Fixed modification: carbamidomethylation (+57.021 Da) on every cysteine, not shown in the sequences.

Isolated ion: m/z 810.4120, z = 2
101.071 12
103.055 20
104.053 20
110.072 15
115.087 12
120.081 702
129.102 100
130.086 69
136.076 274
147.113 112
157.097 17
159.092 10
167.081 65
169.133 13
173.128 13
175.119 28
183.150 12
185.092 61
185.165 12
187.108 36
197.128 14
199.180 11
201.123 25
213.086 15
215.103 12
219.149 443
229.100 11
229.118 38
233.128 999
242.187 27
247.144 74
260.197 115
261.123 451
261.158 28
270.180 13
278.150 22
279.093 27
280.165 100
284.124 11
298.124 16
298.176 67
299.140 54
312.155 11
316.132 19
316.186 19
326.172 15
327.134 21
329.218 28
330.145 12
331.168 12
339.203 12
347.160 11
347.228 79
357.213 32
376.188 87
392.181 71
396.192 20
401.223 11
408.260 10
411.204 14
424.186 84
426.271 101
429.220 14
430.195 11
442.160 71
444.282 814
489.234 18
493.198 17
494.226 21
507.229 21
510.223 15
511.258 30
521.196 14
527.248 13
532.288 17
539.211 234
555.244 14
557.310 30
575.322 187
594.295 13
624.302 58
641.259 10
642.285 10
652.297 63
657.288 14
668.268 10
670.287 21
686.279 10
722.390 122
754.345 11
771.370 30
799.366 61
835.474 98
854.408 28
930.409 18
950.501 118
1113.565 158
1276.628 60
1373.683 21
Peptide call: FVPYYDLFMPSLK [70%] / FVPYYDIFMPSLK [30%]
The I/L forms fit the peaks equally well.
Neutral mass: 1618.809 Da
Assignments, taking the likeliest candidate: internal PY-CO at 233.128; y4 at 444.282; imm. F at 120.081; internal PY at 261.123; a2 at 219.149; imm. Y at 136.076; internal PYYD at 539.211; y5 at 575.322; y9 at 1113.565; y6 at 722.390; y8 at 950.501; y2 at 260.197; y1 at 147.113; y4-H2O at 426.271; y1-H2O at 129.102; internal PSL-H2O at 280.165; y7 at 835.474; internal DLF at 376.188; internal PYY at 424.186; y3 at 347.228; b2 at 247.144; internal YDL at 392.181; internal YYD at 442.160; y1-NH3 at 130.086; internal PSL at 298.176; internal PS-H2O at 167.081; internal PYYDL at 652.297; internal PYYDLF at 799.366; internal PS at 185.092; y10 at 1276.628; internal YY-CO at 299.140; internal DL at 229.118; y5-H2O at 557.310; internal LF at 261.158; y3-H2O at 329.218; y2-H2O at 242.187; internal SL at 201.123; internal DLFM at 507.229; internal YY at 327.134; y11 at 1373.683; imm. M at 104.053; internal MPS at 316.132; internal PS-CO at 157.097; internal MPS-H2O at 298.124; internal MPSL at 429.220; internal YYDL at 555.244; internal VP at 197.128; internal VP-CO at 169.133; internal SL-CO at 173.128; internal MP at 229.100

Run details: The analysed material came from Homo sapiens. Recorded for this sample: material: breast tumor biopsy tissue; clinical group: breast adenocarcinoma. Cleavage enzyme: trypsin. Fragmentation: HCD.